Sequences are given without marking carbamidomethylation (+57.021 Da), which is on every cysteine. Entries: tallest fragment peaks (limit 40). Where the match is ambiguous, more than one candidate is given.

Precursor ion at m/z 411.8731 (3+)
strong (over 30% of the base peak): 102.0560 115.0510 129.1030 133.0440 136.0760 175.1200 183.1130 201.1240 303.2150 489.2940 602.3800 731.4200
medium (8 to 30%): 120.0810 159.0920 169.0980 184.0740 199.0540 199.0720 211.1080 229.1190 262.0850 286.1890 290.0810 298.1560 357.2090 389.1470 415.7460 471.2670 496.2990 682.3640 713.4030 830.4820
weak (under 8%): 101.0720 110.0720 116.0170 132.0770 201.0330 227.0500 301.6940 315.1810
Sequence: GGCEVEIWKR
Assignment confidence: very high
Alternatives: none close
Formula: C53H84N16O16S; Monoisotopic mass: 1232.5972 Da; Matched intensity: 73%; Backbone bonds with an ion: 7 of 9; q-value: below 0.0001; Protein: Acyl-CoA desaturase (NCU05259, Q7S8C6); Taxon: Neurospora crassa; Measured neutral mass: 1232.597 Da; Residues the ladder does not order: C3-E4
Interpreted peaks:
E immonium	102.0560
b2	115.0510
C(cam) immonium	133.0440
W immonium	159.0920
y1	175.1200
internal-EV-CO	201.1240
internal-EV-H2O	211.1080
internal-EV	229.1190
internal-CE-CO	262.0850
y2-NH3	286.1890
internal-CE	290.0810
y4 2+	301.6940
y2	303.2150
internal-WK	315.1810
y5-H2O 2+	357.2090
internal-CEV	389.1470
y6 2+	415.7460
y7-H2O 2+	471.2670
y3	489.2940
y4	602.3800
y5-H2O	713.4030
y5	731.4200
y6	830.4820

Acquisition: Sampled organism(s): Neurospora crassa. Sample details: strain: FGSC 2489; genotype: wild type; medium: Vogel's salts, pre-grown on 2% sucrose; treatment: cellobiose; dose: 0.5%; time: 2 minute. Digestion: trypsin. The spectra were recorded on Q Exactive.